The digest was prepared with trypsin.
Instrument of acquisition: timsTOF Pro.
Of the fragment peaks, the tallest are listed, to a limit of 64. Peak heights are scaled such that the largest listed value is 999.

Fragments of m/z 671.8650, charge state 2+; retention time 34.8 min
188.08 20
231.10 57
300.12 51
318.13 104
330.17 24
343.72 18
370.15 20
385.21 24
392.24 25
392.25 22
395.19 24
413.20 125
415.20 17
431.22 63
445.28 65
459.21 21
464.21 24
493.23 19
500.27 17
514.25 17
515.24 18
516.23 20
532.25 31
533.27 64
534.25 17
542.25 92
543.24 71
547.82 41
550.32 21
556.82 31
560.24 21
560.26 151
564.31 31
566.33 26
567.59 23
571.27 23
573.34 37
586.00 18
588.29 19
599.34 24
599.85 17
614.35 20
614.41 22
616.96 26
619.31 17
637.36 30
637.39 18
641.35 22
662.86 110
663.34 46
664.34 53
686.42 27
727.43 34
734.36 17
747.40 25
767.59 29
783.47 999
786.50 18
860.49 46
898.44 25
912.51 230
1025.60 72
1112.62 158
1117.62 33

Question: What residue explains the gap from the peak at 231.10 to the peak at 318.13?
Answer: Subtraction gives 87.03, which matches the residue mass of serine (S) (87.03).

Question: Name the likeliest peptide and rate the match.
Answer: TESLEPLQGAVAK
ID confidence: near certain

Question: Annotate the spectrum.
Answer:
* 783.47 = y8
* 912.51 = y9
* 1112.62 = y11
* 560.26 = b5
* 413.20 = b4-H2O
* 662.86 = p-H2O++
* 318.13 = b3
* 542.25 = b5-H2O
* 1025.60 = y10
* 445.28 = y5
* 431.22 = b4
* 231.10 = b2
* 300.12 = b3-H2O
* 663.34 = p-NH3++
* 547.82 = y11-H2O++
* 573.34 = y6
* 556.82 = y11++
* 686.42 = y7
* 566.33 = int. PLQGAV
* 392.24 = y8++
* 898.44 = b8
* 330.17 = int. ESL

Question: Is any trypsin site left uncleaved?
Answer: None present.

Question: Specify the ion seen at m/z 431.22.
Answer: The peak at m/z 431.22 comes from b4, that is, the first 4 residues (TESL), charge 1+.

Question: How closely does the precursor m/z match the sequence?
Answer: Calc. m/z 671.8643, error +1.1 ppm.